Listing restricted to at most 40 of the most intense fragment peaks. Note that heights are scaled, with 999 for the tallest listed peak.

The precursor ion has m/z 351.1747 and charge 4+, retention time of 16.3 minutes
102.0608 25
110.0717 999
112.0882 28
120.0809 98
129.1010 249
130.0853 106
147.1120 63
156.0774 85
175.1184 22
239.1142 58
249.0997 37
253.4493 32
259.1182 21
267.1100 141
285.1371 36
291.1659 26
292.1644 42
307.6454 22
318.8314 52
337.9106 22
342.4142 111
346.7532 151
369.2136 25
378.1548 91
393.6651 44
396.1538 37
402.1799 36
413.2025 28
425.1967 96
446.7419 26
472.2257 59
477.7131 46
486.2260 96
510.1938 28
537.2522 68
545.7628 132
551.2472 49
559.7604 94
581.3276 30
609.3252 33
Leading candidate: HEENHRPAFHK
Confidence in the match: 0.99
Modifications: none; Monoisotopic mass: 1400.6698 Da; Backbone bonds with an ion: 7 of 10; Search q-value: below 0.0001; Stretches of unproven order: H1-E2, H5-R6, P7-A8
Fragment assignments: 110.0717 [H immonium], 112.0882 [R-NH3 immonium], 120.0809 [F immonium], 129.1010 [y1-H2O], 130.0853 [y1-NH3], 147.1120 [y1], 239.1142 [a2], 249.0997 [b2-H2O], 267.1100 [b2], 285.1371 [FH internal], 393.6651 [b6-NH3++], 396.1538 [b3], 402.1799 [b6++], 446.7419 [y7++], 477.7131 [b8-NH3++], 486.2260 [b8++], 510.1938 [b4], 537.2522 [ENHR internal], 551.2472 [b9-NH3++], 559.7604 [b9++]

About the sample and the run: Source species: Gallus gallus. Recorded for this sample: strain: specific-pathogen-free White Leghorn; material: spleen; time: 4 days post-infection. Peptides were produced with trypsin as the protease. The mass spectrometer used for acquisition was Q Exactive.